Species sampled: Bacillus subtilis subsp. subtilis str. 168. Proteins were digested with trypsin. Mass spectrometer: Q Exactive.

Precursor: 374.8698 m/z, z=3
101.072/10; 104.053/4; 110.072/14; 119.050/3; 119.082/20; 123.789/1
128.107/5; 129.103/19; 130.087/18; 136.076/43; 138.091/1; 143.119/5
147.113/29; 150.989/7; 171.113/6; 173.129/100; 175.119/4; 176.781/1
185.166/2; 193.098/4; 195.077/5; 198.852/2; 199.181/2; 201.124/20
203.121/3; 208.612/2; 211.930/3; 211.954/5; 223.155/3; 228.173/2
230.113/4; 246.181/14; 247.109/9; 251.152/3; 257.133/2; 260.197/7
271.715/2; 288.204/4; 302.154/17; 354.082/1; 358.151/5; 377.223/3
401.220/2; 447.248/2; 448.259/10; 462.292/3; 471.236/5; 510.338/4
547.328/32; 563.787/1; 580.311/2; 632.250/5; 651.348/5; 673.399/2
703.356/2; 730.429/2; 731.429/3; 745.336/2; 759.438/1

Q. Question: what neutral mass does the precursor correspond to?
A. Mass (neutral) 1121.588 Da, computed as (m/z − 1.00728) × 3.

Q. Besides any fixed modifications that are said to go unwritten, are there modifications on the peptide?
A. No reportable modification.

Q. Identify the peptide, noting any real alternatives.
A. TQYGYHIIK
P(correct): 0.99

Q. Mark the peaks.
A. imm Q 101.072, imm H 110.072, y1-H2O 129.103, y1-NH3 130.087, imm Y 136.076, y1 147.113, b2 230.113, y2 260.197, GYH internal 358.151, y7 2+ 447.248, GYHI internal 471.236, y4 510.338, y5 673.399, y6 730.429

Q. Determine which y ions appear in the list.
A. y1, y2, y4, y5, y6 and y7.